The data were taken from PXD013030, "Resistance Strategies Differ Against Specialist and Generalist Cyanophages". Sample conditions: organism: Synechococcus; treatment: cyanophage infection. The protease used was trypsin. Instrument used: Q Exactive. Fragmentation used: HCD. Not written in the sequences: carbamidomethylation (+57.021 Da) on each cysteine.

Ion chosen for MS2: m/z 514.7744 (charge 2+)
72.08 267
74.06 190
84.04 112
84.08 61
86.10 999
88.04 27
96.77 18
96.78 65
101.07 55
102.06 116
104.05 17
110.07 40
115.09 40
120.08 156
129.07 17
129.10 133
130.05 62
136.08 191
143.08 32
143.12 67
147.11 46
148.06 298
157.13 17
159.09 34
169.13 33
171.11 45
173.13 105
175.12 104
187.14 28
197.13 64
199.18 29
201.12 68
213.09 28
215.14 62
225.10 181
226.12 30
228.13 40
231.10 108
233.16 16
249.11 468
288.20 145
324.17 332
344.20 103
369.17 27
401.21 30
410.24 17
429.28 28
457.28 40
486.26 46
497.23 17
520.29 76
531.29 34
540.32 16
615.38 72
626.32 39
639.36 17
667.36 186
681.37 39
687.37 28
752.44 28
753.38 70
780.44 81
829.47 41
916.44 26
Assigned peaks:
| m/z | ion |
|---|---|
| 148.06 | y1 +E |
| 249.11 | y2 +T |
| 225.10 | b2 +SH |
| 324.17 | b3 +V |
| 520.29 | b5 +PV |
| 667.36 | b6 +F |
| 780.44 | b7 +I |
| 130.05 | y1-H2O |
| 231.10 | y2-H2O |
| 687.37 | y6-H2O |
| 639.36 | a6 |
| 752.44 | a7 |
| 169.13 | VP-CO internal |
| 187.14 | IT-CO internal |
| 197.13 | VP internal |
| 215.14 | IT internal |
| 344.20 | PVF internal |
| 457.28 | PVFI internal |
| 72.08 | immonium V |
| 74.06 | immonium T |
| 84.04 | immonium E-H2O |
| 86.10 | immonium L/I |
| 102.06 | immonium E |
| 110.07 | immonium H |
| 120.08 | immonium F |
Call: SHVPVFITE (0.99)
Modifications: none; Precursor mass error: +0.4 ppm; Bonds covered: 6 of 8; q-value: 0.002; Precursor neutral mass: 1027.534 Da; Peptide ends: one end was not made by the enzyme; Residues the ladder does not order: S1-H2, P4-V5